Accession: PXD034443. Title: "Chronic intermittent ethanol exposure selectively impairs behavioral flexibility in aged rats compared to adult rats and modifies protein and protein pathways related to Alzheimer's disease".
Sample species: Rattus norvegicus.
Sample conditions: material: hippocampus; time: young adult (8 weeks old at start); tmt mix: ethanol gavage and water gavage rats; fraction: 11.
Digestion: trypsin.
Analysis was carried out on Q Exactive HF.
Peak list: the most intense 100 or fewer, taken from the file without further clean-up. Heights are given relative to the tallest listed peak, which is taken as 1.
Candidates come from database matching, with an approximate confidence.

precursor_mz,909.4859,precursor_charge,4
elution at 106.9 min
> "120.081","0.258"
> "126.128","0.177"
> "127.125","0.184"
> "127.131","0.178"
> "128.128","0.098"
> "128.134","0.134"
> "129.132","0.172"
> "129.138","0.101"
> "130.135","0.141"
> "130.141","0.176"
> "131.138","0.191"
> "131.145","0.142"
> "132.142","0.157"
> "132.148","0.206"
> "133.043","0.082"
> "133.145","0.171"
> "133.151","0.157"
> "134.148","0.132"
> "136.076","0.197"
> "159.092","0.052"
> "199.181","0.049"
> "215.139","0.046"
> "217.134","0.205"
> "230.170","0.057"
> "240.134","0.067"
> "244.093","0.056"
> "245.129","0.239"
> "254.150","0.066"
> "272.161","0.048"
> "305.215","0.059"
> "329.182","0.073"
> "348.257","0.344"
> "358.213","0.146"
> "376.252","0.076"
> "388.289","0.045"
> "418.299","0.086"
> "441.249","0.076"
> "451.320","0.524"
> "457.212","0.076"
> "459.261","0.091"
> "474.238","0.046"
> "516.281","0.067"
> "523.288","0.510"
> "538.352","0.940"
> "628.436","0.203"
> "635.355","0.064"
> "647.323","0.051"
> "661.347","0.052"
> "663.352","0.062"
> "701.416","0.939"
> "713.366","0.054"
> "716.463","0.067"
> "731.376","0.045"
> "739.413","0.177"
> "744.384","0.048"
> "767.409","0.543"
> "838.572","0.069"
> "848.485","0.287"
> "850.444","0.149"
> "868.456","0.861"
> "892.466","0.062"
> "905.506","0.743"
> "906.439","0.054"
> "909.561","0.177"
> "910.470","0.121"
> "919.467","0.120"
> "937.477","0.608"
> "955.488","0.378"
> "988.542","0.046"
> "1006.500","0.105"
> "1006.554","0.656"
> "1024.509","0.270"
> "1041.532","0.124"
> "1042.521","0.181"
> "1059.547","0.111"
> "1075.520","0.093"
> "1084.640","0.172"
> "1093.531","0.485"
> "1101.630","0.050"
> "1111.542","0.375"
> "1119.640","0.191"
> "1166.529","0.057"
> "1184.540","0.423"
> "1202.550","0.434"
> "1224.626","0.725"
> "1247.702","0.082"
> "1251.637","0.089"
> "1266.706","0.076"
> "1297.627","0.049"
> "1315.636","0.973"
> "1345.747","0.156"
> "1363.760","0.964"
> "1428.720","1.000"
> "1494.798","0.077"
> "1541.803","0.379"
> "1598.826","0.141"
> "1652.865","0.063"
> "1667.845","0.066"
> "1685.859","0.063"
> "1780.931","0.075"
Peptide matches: {"[+304.2071]-AM[+15.9949]PFTSSC[+57.0215]LIIGSLALTGMPFLTGFYSK[+304.2071]": 0.99}
PTMs: a TMTpro tag on the N-terminus, oxidation on M2, carbamidomethylation on C8 and a TMTpro tag on K28
Chemical formula: C155[13C]14H266N32[15N]4O45S3
Precursor error: -0.0 ppm
Explained intensity: 81%
Bonds covered: 23 of 27
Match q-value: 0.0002
Observed mass: 3633.914 Da
Order taken from the database: P3-F4, L14-L16, T17-G18
Annotated peaks: imm. F (120.081), tag reporter (126.128), tag reporter (127.125), tag reporter (127.131), tag reporter (128.128), tag reporter (128.134), tag reporter (129.132), tag reporter (129.138), tag reporter (130.135), tag reporter (130.141), tag reporter (131.138), tag reporter (131.145), tag reporter (132.142), tag reporter (132.148), imm. C(cam) (133.043), tag reporter (133.145), tag reporter (133.151), tag reporter (134.148), imm. Y (136.076), internal LT (215.139), internal PF-CO (217.134), internal PF (245.129), internal SLA-H2O (254.150), internal SLA (272.161), tag ion (305.215), internal GSLA (329.182), a1 (348.257), internal PFL (358.213), b1 (376.252), y1 (451.320), internal PFLT (459.261), internal SC[+57.0215]LI (474.238), internal PFLTG (516.281), b2 (523.288), y2 (538.352), internal PFLTGF (663.352), y3 (701.416), a4 (739.413), b4 (767.409), y4 (848.485), b5-H2O (850.444), b5 (868.456), y5 (905.506), b6-H2O (937.477), b6 (955.488), y6-H2O (988.542), y6 (1006.554), b7-H2O (1024.509), b7 (1042.521), y7-H2O (1101.630), y7 (1119.640), b8-H2O (1184.540), b8 (1202.550), b9-CH4SO (1251.637), y8 (1266.706), b9-H2O (1297.627), b9 (1315.636), y9-H2O (1345.747), y9 (1363.760), b10 (1428.720), y10 (1494.798), b11 (1541.803), b12 (1598.826), y12 (1652.865), b13-H2O (1667.845), b13 (1685.859), b14-H2O (1780.931)